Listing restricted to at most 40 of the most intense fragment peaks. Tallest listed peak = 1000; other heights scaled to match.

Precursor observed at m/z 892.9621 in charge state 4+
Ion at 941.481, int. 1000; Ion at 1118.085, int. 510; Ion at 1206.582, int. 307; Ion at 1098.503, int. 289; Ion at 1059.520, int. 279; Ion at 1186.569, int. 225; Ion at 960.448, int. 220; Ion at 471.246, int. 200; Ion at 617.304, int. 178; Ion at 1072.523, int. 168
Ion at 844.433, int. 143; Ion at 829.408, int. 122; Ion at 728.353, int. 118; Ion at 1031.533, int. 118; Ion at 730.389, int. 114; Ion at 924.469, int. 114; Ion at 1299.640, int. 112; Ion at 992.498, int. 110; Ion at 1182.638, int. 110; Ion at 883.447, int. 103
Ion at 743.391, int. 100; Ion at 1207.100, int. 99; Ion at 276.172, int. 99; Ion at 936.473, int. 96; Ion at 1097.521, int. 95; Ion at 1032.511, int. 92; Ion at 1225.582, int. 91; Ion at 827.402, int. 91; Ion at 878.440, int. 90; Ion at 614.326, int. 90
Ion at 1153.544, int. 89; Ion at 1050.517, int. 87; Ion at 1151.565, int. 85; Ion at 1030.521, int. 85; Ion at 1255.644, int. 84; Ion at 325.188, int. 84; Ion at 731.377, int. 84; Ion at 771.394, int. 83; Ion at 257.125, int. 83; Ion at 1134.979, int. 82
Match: REDIVDTMVFKPSDVLLVHFRNVDFNYATK (confidence 0.60); alternatively other (confidence 0.40)
Annotation: b6 (728.353), b7 (829.408), b8 (960.448), b9 (1059.520), y19^2 (1118.085), b10 (1206.582), y21^2 (1255.644)

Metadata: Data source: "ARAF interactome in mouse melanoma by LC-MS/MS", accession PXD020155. The sample was obtained from Mus musculus. Sample details: strain: NRAS-mutated mouse melanoma cells; material: cultured melanoma cells; medium: HAM F-12 with 10% fetal bovine serum; extract: anti-ARAF immunoprecipitation, on-bead tryptic digest. Cleaved with trypsin. Acquisition: HCD on Q Exactive HF-X.